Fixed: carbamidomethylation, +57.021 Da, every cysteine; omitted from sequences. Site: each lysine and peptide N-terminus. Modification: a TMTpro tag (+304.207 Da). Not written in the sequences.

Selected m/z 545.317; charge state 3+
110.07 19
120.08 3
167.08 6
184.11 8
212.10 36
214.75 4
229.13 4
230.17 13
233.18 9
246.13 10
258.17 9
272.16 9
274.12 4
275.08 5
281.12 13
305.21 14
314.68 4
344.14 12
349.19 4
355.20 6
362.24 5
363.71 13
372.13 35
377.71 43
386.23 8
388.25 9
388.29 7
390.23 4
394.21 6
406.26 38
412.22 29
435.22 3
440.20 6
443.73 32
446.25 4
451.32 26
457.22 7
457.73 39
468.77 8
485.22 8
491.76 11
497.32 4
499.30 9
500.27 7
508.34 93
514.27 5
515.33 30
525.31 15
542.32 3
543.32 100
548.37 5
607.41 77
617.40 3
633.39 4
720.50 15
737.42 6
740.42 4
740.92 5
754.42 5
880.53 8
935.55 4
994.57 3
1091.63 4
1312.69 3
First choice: THPNCIVGK
Estimated confidence: high
Intensity explained: 69% | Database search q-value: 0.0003 | Protein match: 1-phosphatidylinositol 3-phosphate 5-kinase (PIKFYVE, Q9Y2I7) | Location: 380-388 | Residues whose order the peaks leave open: none
Fragment matches: 110.07 -> imm H, 184.11 -> int. PN-CO, 212.10 -> int. PN, 246.13 -> int. CI-CO, 272.16 -> b2²⁺, 274.12 -> int. CI, 275.08 -> int. NC, 305.21 -> whole tag, 372.13 -> int. PNC, 377.71 -> b4²⁺, 406.26 -> b1, 451.32 -> y1, 457.73 -> b5²⁺, 485.22 -> int. PNCI, 508.34 -> y2, 514.27 -> b6²⁺, 515.33 -> a2, 525.31 -> b2-H2O, 543.32 -> b2, 607.41 -> y3, 720.50 -> y4, 754.42 -> b4, 880.53 -> y5, 994.57 -> y6, 1091.63 -> y7

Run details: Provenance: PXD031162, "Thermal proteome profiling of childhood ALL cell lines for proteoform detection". The material is from Homo sapiens. Sample conditions: material: cells; health: childhood B cell precursor acute lymphoblastic leukemia; extract: soluble protein after heat treatment; fraction: 57. Proteolysis: trypsin. The spectra come from Q Exactive HF, and fragmentation was by HCD.